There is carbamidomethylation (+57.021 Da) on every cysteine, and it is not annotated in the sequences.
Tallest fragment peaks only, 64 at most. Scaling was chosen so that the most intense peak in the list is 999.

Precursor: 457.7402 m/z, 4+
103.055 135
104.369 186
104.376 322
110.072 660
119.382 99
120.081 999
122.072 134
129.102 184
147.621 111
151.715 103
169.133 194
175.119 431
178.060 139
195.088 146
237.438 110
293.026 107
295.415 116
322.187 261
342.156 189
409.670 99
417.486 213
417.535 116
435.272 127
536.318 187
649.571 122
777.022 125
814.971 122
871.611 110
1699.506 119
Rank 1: FGHPEGKPVDLDTLFR
Estimated probability: 90%
Not ruled out: none
Elemental formula: C84H126N22O24; Calculated mass: 1826.9315 Da; Precursor mass error: +0.1 ppm; Bond coverage: 5 of 15; Source protein: 5-methyltetrahydropteroyltriglutamate--homocysteine methyltransferase (metE, Q7WKM7); Precursor neutral mass: 1826.932 Da
Peak annotations: 175.12 = y1+, 322.19 = y2+, 435.27 = y3+, 536.32 = y4+, 342.16 = b3+, 195.09 = GH internal, 110.07 = imm(H), 120.08 = imm(F)

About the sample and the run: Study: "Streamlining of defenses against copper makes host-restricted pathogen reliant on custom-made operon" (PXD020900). Species sampled: Bordetella bronchiseptica. The sample: material: cells; medium: Stainer-Scholte medium. Digestion: trypsin. MS instrument: Q Exactive.